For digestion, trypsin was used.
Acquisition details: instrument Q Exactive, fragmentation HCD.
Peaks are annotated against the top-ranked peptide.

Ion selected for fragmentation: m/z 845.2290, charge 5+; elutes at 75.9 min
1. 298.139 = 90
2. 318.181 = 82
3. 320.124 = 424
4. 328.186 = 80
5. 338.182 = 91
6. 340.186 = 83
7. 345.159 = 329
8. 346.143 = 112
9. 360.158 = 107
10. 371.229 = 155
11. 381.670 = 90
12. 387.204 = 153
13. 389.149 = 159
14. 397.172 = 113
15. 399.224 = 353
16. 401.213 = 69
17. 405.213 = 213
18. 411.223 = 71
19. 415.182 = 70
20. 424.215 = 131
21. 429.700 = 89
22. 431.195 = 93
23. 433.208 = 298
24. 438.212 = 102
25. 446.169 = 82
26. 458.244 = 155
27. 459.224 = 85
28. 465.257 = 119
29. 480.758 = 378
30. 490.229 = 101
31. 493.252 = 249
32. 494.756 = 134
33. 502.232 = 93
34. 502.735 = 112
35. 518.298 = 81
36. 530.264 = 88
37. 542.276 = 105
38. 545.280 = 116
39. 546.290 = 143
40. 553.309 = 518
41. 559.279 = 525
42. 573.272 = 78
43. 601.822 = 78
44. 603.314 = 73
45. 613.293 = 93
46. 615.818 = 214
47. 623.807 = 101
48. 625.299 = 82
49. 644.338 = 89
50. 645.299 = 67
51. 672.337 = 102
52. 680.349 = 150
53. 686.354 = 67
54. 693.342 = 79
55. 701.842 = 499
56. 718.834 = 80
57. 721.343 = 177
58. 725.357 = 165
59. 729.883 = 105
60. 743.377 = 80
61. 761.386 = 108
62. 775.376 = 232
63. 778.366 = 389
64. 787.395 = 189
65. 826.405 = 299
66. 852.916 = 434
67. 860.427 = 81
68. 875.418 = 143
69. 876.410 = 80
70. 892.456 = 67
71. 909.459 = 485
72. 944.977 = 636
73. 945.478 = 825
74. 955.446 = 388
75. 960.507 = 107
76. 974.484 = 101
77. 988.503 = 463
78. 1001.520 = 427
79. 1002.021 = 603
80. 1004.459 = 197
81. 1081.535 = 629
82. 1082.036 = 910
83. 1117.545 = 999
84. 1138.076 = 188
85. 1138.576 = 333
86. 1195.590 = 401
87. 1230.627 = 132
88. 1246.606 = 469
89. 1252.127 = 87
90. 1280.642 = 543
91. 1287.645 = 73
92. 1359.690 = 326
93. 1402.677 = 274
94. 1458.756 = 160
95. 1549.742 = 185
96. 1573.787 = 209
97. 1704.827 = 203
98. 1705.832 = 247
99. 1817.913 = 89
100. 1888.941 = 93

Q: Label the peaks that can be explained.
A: b11 at 1117.545, y18^2+ iso1 at 1082.036, y16^2+ iso1 at 945.478, y16^2+ at 944.977, y18^2+ at 1081.535, y17^2+ iso1 at 1002.021, y22^2+ at 1280.642, b11^2+ at 559.279, y4 at 553.309, b14^2+ at 701.842, y15^2+ at 909.459, y10 at 1246.606, b10 at 988.503, y14^2+ at 852.916, y17^2+ at 1001.520, internal GDF at 320.124, y20^2+ at 1195.590, b8 at 778.366, y8 at 955.446, internal IGLD at 399.224, y19^2+ iso1 at 1138.576, internal C[+57.0215]LA at 345.159, y11 at 1359.690, y7 at 826.405, internal LGDF at 433.208, b14 at 1402.677, b5 at 493.252, y14 iso1 at 1705.832, b15^2+ at 775.376, b12^2+ at 615.818, y13 at 1573.787, y14 at 1704.827, y13^2+ at 787.395, y19^2+ at 1138.076, b15 at 1549.742, b7 at 721.343, y6 at 725.357, y12 at 1458.756, internal DIC[+57.0215] at 389.149, internal IC[+57.0215]LA at 458.244, internal IC[+57.0215]L at 387.204, y11^2+ at 680.349, b9 at 875.418, b10^2+ at 494.756, b12 at 1230.627, a5 at 465.257, internal MDV at 346.143, internal IMD at 360.158, a10 at 960.507, y9^2+ at 542.276, y12^2+ at 729.883, b9^2+ at 438.212, y10^2+ at 623.807, b19^2+ at 974.484, internal LDIC[+57.0215] at 502.232, internal AIMD at 431.195, y16 at 1888.941, y2 at 338.182, y15 at 1817.913, b9-NH3^2+ at 429.700, y21^2+ at 1252.127, internal IMDV at 459.224, internal PLE at 340.186, internal FIG at 318.181, internal PMGPLE at 625.299, b17^2+ at 860.427, internal DVL at 328.186, b6-NH3 at 573.272, b13 at 1287.645, internal ELGD at 415.182

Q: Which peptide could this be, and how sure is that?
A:
1) LGANHPMGPLELGDFIGLDIC[+57.0215]LAIMDVLYKETGDSKYR (confidence 0.99)

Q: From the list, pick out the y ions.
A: y2, y4, y6, y7, y8, y9, y10, y11, y12, y13, y14, y15, y16, y17, y18, y19, y20, y21 and y22.